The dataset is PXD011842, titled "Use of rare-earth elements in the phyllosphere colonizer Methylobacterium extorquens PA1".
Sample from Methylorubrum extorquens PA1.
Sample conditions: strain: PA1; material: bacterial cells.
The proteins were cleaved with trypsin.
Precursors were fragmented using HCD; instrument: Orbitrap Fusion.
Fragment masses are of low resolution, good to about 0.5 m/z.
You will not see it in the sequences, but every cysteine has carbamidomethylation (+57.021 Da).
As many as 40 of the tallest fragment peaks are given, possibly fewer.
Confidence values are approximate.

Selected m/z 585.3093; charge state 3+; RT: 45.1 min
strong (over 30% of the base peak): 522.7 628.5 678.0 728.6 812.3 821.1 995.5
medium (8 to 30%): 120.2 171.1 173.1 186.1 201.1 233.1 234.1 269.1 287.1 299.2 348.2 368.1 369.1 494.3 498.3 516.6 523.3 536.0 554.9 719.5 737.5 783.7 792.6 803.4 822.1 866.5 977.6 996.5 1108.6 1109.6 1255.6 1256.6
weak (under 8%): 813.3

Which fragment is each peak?
y14^2 at 821.1 | y10^2 at 628.5 | y12^2 at 728.6 | y8 at 995.5 | y11^2 at 678.0 | y10 at 1255.6 | y9 at 1108.6 | y9^2 at 554.9 | y7 at 866.5 | y8^2 at 498.3 | b2 at 171.1 | y6 at 737.5 | y8 M+1 at 996.5 | y13^2 at 792.6 | y4 at 494.3 | b3 at 299.2 | y10 M+1 at 1256.6 | F immonium at 120.2 | y12-H2O^2 or y6-H2O at 719.5 | y9 M+1 at 1109.6

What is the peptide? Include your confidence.
1) IGQTVFIEESRPYSK - 99%

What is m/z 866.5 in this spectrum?
At m/z 866.5: y7, corresponding to the last 7 residues (ESRPYSK), charge 1+.

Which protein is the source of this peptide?
Small ribosomal subunit protein uS17 (rpsQ, A9W4R0), residues 53 to 67.

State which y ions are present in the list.
y4, y6, y7, y8, y9, y10, y11, y12, y13 and y14.

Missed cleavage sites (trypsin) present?
The peptide contains none.